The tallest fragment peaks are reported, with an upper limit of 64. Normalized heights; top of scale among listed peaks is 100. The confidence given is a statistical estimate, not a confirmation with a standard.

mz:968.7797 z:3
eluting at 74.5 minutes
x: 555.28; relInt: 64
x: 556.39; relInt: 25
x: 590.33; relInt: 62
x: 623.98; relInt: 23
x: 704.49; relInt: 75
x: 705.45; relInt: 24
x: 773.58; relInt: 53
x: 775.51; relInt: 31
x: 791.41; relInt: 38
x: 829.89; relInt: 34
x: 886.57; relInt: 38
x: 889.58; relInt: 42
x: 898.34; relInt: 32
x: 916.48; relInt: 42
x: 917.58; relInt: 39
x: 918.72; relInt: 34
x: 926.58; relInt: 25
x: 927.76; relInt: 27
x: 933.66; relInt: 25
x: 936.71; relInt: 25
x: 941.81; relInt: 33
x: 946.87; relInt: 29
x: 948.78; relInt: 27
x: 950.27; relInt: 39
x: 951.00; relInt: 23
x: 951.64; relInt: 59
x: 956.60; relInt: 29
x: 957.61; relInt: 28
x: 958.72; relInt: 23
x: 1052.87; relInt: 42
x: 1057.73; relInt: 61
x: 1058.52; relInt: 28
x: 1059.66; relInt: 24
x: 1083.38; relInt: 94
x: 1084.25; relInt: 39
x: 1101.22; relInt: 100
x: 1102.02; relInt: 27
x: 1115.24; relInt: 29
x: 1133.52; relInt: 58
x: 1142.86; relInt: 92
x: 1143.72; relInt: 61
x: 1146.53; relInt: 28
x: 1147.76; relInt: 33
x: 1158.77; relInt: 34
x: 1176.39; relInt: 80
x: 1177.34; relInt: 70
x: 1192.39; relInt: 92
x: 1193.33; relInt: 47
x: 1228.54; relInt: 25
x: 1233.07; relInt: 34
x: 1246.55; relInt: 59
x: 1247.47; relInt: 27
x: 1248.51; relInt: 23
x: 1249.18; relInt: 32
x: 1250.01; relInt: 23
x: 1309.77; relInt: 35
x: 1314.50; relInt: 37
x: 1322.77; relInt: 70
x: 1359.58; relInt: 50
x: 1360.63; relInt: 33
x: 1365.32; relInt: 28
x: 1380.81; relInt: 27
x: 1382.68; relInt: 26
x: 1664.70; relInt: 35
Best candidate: M(ox)ETWNLGN(deam)GIIIYNDTYNANPQSMK, likely
Ions assigned: y5 = 590.33, y6 = 704.49, y7 = 775.51, y8 = 889.58, y12 = 1382.68, y13++ = 773.58, y14++ = 829.89, y15++ = 886.57, y19++ = 1057.73, b6 = 791.41, b10 = 1133.52, b11 = 1246.55, b11++ = 623.98, b12 = 1359.58, b19++ = 1101.22, b11-H2O = 1228.54, b23++ or y23++ = 1314.50, y6 M+1 = 705.45, b11 M+1 = 1247.47, b12 M+1 = 1360.63

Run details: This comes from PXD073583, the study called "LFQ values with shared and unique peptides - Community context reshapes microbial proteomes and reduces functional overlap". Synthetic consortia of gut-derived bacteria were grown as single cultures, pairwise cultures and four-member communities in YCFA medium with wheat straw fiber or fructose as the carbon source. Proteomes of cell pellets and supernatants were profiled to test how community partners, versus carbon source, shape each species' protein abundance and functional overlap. Sample conditions: medium: YCFA medium. The sample was digested using trypsin. Fragmentation was done with CID. Expect fragment mass errors of up to 0.5 m/z.